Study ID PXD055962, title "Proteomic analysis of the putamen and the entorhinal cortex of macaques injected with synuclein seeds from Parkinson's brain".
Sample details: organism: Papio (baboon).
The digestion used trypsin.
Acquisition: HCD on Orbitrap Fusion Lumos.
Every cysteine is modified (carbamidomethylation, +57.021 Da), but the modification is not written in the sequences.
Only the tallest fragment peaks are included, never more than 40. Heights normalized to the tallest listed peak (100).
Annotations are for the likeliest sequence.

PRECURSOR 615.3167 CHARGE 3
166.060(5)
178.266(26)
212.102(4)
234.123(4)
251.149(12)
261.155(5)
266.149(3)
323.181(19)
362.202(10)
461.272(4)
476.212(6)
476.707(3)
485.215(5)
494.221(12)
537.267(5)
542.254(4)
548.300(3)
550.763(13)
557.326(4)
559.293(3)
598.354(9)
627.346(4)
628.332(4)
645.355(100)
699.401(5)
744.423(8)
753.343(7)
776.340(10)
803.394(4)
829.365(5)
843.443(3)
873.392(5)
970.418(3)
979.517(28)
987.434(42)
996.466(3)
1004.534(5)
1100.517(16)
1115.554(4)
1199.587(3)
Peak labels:
* 261.155 = y_2 +NK
* 362.202 = y_3 +T
* 461.272 = y_4 +V
* 548.300 = y_5 +S
* 645.355 = y_6 +P
* 323.181 = y_6++
* 744.423 = y_7 +V
* 843.443 = y_16++
* 776.340 = b_8
* 873.392 = b_9 +P
* 987.434 = b_10 +N
* 494.221 = b_10++
* 1100.517 = b_11 +L
* 550.763 = b_11++
* 1199.587 = b_12 +V
* 627.346 = y_6-H2O
* 628.332 = y_6-NH3
* 485.215 = b_10-H2O++
* 542.254 = b_11-NH3++
* 212.102 = internal PN
Sequence: GTSGTKEDPNLVPSVTNK
Probability correct: 0.99
Other contenders: none close
Calculated monoisotopic mass: 1842.9323 Da; Share of listed intensity explained: 65%; Bonds covered: 10 of 17; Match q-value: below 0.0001; From protein: Cytochrome c oxidase subunit 5B, mitochondrial (A0A096NGT5); Position in protein: 69-86; Precursor neutral mass: 1842.928 Da